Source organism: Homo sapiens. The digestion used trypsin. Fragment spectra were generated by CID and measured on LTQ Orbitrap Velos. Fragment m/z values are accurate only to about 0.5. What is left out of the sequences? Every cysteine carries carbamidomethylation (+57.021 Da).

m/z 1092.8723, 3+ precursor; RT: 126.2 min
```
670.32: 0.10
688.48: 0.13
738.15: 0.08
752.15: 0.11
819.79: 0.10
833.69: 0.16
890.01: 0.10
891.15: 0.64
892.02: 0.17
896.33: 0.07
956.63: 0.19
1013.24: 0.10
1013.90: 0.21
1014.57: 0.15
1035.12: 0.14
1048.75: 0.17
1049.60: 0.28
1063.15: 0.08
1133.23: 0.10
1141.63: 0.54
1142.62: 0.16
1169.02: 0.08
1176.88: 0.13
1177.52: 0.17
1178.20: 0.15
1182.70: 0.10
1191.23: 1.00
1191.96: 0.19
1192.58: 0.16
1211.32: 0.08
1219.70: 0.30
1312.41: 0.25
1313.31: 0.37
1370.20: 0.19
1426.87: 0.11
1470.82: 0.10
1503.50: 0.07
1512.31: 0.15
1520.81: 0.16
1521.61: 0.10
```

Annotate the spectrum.
896.33  y8
688.48  b6
752.15  b12^2
833.69  b13^2 +Y
891.15  b14^2 +D
956.63  b15^2 +M
1013.90  b16^2 +N
1141.63  b19^2 +AAN
1191.23  b20^2 +V
1219.70  b21^2 +G
1426.87  b24^2 +WNN
1520.81  b26^2 +ST

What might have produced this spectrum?
LR(+6)ISPDR(+6)VYINYYDMNAANVGWNNSTFA
Est. probability: 0.99

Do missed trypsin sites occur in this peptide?
It has none.